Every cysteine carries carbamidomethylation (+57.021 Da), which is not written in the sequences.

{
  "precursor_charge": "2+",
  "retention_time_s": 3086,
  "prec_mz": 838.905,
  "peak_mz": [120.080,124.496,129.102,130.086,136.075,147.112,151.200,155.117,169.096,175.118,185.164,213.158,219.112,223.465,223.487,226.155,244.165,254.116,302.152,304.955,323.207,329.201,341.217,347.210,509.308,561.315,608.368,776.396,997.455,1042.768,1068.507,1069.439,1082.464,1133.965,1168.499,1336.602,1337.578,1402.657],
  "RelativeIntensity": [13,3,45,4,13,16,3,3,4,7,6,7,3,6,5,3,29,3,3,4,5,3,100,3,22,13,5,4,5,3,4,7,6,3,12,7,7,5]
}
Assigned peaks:
ion	m/z
y1	147.112
y2	244.165
y3	341.217
y5	509.308
y6	608.368
y10	1068.507
b3	347.210
b9	1069.439
b10	1168.499
b12	1336.602
y1-18	129.102
y1-17	130.086
y2-18	226.155
y3-18	323.207
b3-18	329.201
internal PA	169.096
internal FA	219.112
imm. F	120.080
Proposed peptides: {"KFAFDACNDVPAPPK": 0.99}
Modified residues: only the fixed ones | Molecular formula: C76H113N19O22S | Order taken from the database: K1-A3, F4-D5, A6-D9, P11-A12

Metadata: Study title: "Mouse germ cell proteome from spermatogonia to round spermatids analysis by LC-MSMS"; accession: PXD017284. The sample comes from Mus musculus. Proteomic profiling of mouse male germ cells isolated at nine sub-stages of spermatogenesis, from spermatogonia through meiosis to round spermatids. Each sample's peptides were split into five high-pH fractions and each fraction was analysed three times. Experimental condition: material: male germ cells; fraction: fraction 2. Enzyme used for proteolysis: trypsin. Instrument: Q Exactive HF, HCD.